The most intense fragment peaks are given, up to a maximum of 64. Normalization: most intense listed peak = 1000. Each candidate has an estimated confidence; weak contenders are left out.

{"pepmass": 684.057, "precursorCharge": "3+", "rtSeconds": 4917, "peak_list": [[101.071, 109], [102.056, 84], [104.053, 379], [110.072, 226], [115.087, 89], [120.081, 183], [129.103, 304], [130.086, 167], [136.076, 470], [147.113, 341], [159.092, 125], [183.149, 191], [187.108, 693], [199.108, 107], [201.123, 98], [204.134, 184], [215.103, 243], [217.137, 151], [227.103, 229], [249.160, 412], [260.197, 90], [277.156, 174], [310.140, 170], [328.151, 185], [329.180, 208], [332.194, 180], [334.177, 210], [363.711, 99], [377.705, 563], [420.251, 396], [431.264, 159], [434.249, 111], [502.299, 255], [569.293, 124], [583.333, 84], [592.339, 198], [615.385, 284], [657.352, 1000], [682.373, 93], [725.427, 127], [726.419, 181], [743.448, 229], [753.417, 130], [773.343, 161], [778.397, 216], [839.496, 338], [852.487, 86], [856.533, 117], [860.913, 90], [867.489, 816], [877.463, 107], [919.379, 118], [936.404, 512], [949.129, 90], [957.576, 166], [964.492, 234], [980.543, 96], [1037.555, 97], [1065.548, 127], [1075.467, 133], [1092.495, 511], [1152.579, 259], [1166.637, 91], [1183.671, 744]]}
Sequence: MLARGQPLPETLQLAVQGK
Probability: 99%
Mods: none
Formula: C90H156N26O26S
Theoretical neutral mass: 2049.1405 Da
Organism: Mus musculus
Precursor neutral mass: 2049.149 Da
Order taken from the database: M1-Q6, P9-E10
What each peak is:
101.071 → imm Q
102.056 → imm E
104.053 → imm M
129.103 → y1-H2O
130.086 → y1-NH3
147.113 → y1
187.108 → y2-NH3
199.108 → int(PE-CO)
204.134 → y2
217.137 → a2
227.103 → int(PE)
310.140 → int(PET-H2O)
328.151 → int(PET)
329.180 → b6(2+)
332.194 → y3
363.711 → y7-NH3(2+)
377.705 → b7(2+)
420.251 → y8-NH3(2+)
431.264 → y4
434.249 → b8(2+)
502.299 → y5
569.293 → int(PETLQ)
583.333 → y11-H2O(2+)
592.339 → y11(2+)
615.385 → y6
657.352 → b6
726.419 → y7-NH3
743.448 → y7
839.496 → y8-NH3
856.533 → y8
867.489 → b8
957.576 → y9
1166.637 → y11-NH3
1183.671 → y11
Looks chimeric with: LYGVYCFRAYN, 2+, precursor 684.82. Ions: b2 277.156, b3 334.177, y6 773.343, y7 936.404, y9 1092.495

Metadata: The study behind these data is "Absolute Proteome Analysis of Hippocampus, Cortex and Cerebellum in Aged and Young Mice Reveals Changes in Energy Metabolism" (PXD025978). The sample was sourced from Mus musculus. Conditions of this sample: strain: C57BL/10J; extract: SDS lysate, MED FASP LysC and trypsin digest. The protease used was trypsin. The fragmentation method was HCD, and the measurements were made on Q Exactive HF.